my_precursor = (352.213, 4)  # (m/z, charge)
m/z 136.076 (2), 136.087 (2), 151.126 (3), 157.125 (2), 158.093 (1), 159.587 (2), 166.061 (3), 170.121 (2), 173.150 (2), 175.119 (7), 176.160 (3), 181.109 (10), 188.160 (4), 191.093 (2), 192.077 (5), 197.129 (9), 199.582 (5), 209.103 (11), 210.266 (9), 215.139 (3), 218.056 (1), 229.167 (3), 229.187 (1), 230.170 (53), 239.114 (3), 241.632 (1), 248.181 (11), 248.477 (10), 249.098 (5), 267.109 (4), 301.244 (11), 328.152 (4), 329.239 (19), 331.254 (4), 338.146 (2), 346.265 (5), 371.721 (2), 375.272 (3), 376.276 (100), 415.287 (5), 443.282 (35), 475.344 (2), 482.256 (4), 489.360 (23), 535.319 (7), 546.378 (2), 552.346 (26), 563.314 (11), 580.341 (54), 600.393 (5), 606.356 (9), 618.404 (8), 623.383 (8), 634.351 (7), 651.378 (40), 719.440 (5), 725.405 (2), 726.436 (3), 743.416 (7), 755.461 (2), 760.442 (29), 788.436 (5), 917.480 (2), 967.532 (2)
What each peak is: [(376.276, "y_1 +K[TMT6plex]"), (489.360, "y_2 +L"), (618.404, "y_3 +E"), (755.461, "y_4 +H"), (329.239, "b_1 +[TMT6plex]-V"), (443.282, "b_2 +N"), (580.341, "b_3 +H"), (651.378, "b_4 +A"), (788.436, "b_5 +H"), (917.480, "b_6 +E"), (600.393, "y_3-18"), (563.314, "b_3-17"), (634.351, "b_4-17"), (301.244, "a_1"), (415.287, "a_2"), (552.346, "a_3"), (623.383, "a_4"), (760.442, "a_5"), (181.109, "int HA-28"), (209.103, "int HA"), (239.114, "int HE-28"), (249.098, "int HE-18"), (267.109, "int HE"), (338.146, "int AHE"), (230.170, "intact tag")]
Matches:
- [TMT6plex]-VNHAHELK[TMT6plex] (confidence 99%)
Chemical formula: C57[13C]8H106N16[15N]2O16
Monoisotopic mass: 1404.8243 Da
Cleavages seen: 7 of 7
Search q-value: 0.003
Measured neutral mass: 1404.823 Da
Residues whose order the peaks leave open: none

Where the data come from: Experimental condition: organism: Eulimnogammarus cyaneus; material: whole body; mixed conditions: heat shock (24.6 °C, 24 h), control 6 °C before and after exposition, pooled reference. Proteins were proteolysed with trypsin. The peptides were measured on Q Exactive. Fragment m/z values are singly charged equivalents where a charge could be assigned, and as recorded otherwise.